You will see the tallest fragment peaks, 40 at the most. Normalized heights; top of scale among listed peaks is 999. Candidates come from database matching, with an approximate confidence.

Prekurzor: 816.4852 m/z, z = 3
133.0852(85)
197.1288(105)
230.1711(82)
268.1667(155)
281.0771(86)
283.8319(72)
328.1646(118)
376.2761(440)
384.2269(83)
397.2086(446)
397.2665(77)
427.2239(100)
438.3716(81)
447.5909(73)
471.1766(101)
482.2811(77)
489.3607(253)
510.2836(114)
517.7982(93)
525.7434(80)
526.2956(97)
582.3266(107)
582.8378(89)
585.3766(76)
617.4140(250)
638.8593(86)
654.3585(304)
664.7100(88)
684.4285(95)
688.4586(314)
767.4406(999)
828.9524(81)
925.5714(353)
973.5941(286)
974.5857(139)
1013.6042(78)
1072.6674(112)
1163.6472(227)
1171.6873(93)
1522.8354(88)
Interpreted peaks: 376.28 -> y1, 489.36 -> y2, 617.41 -> y3, 688.46 -> y4, 973.59 -> y7, 1072.67 -> y8, 526.30 -> b5, 654.36 -> b6, 767.44 -> b7, 1163.65 -> b11, 197.13 -> int(PV), 268.17 -> int(PVA), 397.21 -> int(PVAE), 230.17 -> whole tag
Interpretation: NGQLIQLPVAEIVVGDIAQIK(tmt) [99%]
PTMs: a TMT 6/10/11-plex tag on K21
Elemental formula: C108[13C]4H192N27[15N]O32
Theoretical neutral mass: 2446.4362 Da
Error: -1.0 ppm
Share of listed intensity explained: 61%
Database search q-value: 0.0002
Precursor neutral mass: 2446.434 Da

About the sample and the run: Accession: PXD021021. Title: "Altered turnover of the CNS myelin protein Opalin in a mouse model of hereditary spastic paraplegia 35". The sample was sourced from Mus musculus. Conditions of this sample: material: brain myelin; mixed conditions: wild type and FA2H knockout at 6, 13 and 17 months. enzyme=trypsin. The mass spectrometer was LTQ Orbitrap Velos. Where isotope peaks gave a fragment's charge, it was converted to its singly charged m/z.